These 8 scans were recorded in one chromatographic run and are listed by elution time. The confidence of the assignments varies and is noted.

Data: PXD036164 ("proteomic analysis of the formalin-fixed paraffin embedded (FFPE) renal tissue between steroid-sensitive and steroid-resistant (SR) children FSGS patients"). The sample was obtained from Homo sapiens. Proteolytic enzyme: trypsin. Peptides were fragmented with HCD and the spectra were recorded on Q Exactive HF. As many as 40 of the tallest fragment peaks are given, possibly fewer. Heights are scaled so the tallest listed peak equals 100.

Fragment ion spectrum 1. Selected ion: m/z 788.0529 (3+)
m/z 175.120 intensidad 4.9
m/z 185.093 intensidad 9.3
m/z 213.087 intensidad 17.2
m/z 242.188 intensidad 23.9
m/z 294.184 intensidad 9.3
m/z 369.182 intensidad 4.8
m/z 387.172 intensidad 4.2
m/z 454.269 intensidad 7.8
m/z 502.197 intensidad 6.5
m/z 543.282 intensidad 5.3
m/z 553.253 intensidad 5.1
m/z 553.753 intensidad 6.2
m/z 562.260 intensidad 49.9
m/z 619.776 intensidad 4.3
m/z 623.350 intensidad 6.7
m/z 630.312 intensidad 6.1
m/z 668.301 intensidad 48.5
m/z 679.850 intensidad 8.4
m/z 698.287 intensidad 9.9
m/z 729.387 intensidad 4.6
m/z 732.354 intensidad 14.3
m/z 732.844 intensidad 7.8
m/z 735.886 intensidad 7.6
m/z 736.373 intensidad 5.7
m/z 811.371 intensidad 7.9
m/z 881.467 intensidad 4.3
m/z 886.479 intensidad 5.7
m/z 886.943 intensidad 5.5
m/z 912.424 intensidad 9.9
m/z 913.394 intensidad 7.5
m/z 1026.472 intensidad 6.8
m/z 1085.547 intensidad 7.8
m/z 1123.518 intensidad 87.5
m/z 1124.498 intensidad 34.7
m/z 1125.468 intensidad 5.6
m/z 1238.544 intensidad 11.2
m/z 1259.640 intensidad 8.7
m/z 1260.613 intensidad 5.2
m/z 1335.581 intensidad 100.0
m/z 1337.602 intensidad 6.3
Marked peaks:
y1 +R: 175.120
y10: 1085.547
y10^2: 543.282
y12 +SS: 1259.640
y12^2: 630.312
y13^2 +V: 679.850
y14^2 +V: 729.387
b3-H2O: 387.172
b4-H2O: 502.197
Best match: EFQDAGEQVVSSPADVAEK[Methyl]ADR, very low; or EFQDAGEQVVSSPADVAE[Methyl]KADR, very low; or EFQDAGEQVVSSPAD[Methyl]VAEKADR, very low; or EFQDAGEQVVSSPADVAEKAD[Methyl]R, very low
The peaks do not settle the modification site.

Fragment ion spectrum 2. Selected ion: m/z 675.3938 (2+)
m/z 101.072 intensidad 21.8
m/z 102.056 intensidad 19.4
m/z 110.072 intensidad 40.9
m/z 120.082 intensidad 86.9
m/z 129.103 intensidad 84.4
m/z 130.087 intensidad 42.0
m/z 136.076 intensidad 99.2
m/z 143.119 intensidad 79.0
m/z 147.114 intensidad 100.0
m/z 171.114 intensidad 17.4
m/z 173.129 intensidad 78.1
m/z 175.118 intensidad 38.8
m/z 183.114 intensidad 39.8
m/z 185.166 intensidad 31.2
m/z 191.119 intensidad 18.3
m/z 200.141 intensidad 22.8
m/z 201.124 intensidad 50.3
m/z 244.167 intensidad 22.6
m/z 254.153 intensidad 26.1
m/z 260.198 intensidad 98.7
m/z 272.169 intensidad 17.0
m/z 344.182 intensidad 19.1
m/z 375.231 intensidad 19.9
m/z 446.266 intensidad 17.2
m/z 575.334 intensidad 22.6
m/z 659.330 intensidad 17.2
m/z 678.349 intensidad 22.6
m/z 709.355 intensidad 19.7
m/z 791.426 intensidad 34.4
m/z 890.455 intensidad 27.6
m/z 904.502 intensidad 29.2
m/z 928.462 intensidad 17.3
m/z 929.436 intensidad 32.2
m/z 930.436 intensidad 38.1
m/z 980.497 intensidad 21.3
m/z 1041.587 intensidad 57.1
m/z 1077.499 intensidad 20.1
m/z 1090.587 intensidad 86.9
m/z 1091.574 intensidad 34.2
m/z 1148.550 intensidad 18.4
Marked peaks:
y1 +K: 147.114
y2 +L: 260.198
y3 +D: 375.231
y4 +A: 446.266
y10^2: 575.334
b2 +SL: 201.124
b6: 678.349
b7 +L: 791.426
b8 +I: 904.502
b10 +AD: 1090.587
y1-H2O: 129.103
y1-NH3: 130.087
b2-H2O: 183.114
a2: 173.129
int(GK[Methyl]): 200.141
imm Y: 136.076
Best match: SLYGK[Methyl]DLIADLK, medium; or SLYGKD[Methyl]LIADLK, very low
The peaks do not settle the modification site.

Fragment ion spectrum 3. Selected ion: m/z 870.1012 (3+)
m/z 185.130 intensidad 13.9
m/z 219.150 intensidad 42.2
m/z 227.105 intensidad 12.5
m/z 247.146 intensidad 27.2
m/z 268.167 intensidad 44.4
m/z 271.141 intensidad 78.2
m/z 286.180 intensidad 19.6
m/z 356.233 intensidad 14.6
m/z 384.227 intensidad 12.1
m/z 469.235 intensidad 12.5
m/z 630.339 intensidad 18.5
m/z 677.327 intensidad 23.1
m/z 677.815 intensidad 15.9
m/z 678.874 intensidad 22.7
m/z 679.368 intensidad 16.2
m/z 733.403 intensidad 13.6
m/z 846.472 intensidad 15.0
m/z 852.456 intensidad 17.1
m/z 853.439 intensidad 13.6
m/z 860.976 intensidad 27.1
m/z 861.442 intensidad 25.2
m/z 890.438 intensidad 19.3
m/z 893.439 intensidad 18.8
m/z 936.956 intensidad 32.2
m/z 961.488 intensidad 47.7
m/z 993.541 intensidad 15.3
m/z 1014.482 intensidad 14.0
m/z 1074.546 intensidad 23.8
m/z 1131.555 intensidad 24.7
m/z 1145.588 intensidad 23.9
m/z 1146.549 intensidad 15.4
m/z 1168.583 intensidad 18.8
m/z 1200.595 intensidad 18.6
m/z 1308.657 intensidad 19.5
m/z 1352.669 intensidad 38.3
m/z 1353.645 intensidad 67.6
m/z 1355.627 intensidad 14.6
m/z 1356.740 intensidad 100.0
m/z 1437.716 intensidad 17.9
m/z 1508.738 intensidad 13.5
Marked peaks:
y7: 890.438
y8 +A: 961.488
y9 +L: 1074.546
y10 +A: 1145.588
y11 +Y: 1308.657
y12 +E: 1437.716
y13 +A: 1508.738
y16^2 +GGY: 893.439
y17^2 +S: 936.956
b2 +VF: 247.146
a2: 219.150
Best match: VFTSSTISGGYAEYALAADH[Carbamidomethyl]TVYK, very low

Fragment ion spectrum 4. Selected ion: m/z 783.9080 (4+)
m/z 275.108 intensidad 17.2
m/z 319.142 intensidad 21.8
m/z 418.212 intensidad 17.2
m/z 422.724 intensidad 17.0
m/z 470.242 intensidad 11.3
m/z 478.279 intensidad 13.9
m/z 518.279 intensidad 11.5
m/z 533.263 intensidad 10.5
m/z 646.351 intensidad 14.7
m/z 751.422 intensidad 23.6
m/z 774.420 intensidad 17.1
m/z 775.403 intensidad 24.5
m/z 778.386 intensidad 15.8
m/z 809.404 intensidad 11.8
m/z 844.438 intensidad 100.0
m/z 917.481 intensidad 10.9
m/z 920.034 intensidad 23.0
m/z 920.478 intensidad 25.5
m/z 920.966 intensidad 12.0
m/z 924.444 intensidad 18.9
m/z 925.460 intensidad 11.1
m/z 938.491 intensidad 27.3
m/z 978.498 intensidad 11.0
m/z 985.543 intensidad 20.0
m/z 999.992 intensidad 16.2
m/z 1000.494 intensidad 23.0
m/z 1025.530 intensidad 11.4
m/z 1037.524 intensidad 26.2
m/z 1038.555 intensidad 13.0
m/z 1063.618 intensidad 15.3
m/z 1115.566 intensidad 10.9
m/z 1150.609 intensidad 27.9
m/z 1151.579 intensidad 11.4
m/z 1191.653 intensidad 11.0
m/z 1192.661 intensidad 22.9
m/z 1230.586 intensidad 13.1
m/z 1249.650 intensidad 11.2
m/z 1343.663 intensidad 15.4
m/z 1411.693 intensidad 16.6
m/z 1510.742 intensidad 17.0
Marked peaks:
y6: 778.386
y8 +SI: 978.498
y9 +H: 1115.566
y10 +D: 1230.586
y11 +I: 1343.663
y17^2: 999.992
b9: 938.491
b10^2 +P: 518.279
b9-H2O: 920.478
b19-H2O^2: 1000.494
Best match: LGGDPEK[Methyl]INPVC[Carbamidomethyl]PADLVIDHSIQVDFNR, very low; or LGGDPE[Methyl]KINPVC[Carbamidomethyl]PADLVIDHSIQVDFNR, very low; or LGGD[Methyl]PEKINPVC[Carbamidomethyl]PADLVIDHSIQVDFNR, very low
The peaks do not settle the modification site.

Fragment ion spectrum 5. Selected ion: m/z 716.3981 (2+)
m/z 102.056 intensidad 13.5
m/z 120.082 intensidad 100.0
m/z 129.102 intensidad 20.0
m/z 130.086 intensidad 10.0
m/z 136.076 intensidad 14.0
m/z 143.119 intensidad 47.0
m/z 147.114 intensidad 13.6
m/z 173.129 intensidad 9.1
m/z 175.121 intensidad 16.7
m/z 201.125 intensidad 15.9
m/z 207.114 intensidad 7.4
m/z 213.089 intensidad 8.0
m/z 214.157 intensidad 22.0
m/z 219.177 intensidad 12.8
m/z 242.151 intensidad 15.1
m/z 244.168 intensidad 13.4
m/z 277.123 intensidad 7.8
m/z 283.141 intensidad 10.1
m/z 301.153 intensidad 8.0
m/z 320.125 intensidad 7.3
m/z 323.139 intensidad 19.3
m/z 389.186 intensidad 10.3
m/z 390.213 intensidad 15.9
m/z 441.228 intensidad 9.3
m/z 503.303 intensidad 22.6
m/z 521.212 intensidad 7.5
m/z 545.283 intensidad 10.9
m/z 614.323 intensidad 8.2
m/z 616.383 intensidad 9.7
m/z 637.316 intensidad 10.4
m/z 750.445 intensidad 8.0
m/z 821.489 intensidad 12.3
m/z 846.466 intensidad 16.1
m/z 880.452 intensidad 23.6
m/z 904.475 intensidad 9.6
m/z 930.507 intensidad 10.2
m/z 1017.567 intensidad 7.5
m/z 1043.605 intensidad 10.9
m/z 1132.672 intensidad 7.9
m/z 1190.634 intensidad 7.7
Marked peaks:
y1 +K: 147.114
y8: 930.507
y9 +L: 1043.605
y10 +M[Oxidation]: 1190.634
b2 +[Carbamidomethyl]-LA: 242.151
b3 +M[Oxidation]: 389.186
y1-H2O: 129.102
y1-NH3: 130.086
a1: 143.119
a2: 214.157
imm E: 102.056
Best match: [Carbamidomethyl]-LAM[Oxidation]LEEDLLALK, very low

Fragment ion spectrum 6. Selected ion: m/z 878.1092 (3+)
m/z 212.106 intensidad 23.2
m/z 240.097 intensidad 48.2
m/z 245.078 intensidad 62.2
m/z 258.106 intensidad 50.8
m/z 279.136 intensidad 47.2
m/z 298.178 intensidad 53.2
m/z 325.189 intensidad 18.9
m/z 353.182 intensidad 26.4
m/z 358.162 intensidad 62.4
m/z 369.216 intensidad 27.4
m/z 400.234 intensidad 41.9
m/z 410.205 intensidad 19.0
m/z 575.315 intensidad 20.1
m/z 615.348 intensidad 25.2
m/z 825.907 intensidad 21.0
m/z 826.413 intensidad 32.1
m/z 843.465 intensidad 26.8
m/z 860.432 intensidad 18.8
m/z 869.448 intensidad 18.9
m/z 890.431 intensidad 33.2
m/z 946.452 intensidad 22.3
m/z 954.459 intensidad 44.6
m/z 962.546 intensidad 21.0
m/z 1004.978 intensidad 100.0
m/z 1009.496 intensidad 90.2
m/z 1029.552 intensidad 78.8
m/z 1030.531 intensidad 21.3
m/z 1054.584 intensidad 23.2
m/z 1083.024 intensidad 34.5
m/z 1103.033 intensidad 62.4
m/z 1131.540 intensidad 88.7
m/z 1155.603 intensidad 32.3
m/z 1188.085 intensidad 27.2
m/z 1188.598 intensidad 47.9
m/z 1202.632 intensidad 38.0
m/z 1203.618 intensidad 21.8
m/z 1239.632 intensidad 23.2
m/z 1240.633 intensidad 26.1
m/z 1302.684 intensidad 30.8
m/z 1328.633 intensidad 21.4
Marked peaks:
y5: 575.315
y10: 1202.632
y13^2 +FWD: 825.907
y14^2 +E: 890.431
y15^2 +Q: 954.459
y16^2 +T: 1004.978
y18^2 +PV: 1103.033
y19^2 +G: 1131.540
y20^2 +L: 1188.085
b2 +EQ: 258.106
b2-H2O: 240.097
b3-H2O: 353.182
b4-H2O: 410.205
y13^2 isotope: 826.413
Best match: EQLGPVTQEFWDNLEK[Methyl]ETEGLR, very low; or EQLGPVTQEFWDNLE[Methyl]KETEGLR, very low; or EQLGPVTQEFWDNLEKE[Methyl]TEGLR, very low
The peaks do not settle the modification site.

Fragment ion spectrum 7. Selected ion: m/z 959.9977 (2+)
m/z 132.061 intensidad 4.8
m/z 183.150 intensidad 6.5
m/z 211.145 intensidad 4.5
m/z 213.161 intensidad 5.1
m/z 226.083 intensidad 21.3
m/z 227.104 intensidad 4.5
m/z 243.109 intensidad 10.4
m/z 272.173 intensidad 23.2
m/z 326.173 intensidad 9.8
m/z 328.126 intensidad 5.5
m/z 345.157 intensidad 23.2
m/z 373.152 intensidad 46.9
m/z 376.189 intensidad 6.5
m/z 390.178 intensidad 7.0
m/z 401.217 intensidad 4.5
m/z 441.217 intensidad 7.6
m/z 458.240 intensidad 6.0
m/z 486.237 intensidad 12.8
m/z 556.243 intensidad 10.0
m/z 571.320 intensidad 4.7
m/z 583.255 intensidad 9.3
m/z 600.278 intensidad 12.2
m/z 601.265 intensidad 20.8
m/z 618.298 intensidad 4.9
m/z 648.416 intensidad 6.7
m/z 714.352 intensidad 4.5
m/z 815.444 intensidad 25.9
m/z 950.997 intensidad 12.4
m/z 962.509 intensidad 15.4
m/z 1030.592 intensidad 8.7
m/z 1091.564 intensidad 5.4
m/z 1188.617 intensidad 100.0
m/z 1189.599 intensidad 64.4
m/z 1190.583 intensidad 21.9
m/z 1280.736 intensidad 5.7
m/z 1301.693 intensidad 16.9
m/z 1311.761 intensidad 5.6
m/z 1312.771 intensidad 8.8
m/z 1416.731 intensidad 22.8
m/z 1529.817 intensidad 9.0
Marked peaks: nothing assigned
Best match: not identified

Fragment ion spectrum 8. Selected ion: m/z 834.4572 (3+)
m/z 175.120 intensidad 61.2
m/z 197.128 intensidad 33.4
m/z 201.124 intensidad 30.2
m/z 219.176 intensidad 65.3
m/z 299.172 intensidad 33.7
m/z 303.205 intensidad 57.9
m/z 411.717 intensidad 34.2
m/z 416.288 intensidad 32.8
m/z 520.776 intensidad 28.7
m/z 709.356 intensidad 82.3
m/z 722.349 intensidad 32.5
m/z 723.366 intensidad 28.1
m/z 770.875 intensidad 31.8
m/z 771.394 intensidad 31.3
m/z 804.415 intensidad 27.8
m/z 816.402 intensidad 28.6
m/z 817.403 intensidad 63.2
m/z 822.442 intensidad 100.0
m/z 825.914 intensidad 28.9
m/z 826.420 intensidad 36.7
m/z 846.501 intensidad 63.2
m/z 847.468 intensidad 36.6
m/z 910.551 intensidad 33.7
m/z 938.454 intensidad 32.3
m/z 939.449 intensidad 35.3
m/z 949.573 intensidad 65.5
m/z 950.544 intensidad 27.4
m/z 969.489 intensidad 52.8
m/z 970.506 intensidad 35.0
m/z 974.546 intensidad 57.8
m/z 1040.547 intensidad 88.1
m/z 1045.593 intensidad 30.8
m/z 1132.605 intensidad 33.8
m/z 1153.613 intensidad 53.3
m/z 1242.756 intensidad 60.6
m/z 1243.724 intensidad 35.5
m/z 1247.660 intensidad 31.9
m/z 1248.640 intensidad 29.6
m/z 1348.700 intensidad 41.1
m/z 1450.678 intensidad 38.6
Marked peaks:
y3 +GVK: 303.205
y4 +L: 416.288
y8: 846.501
y9 +Q: 974.546
y10 +A: 1045.593
y12 +DS: 1247.660
y13 +T: 1348.700
b8: 709.356
b9 +L: 822.442
b10 +F: 969.489
b11 +A: 1040.547
b12 +I: 1153.613
b9-H2O: 804.415
Best match: PATEGPGVLFAITDSAQAM[Oxidation]VLLGVK, fairly high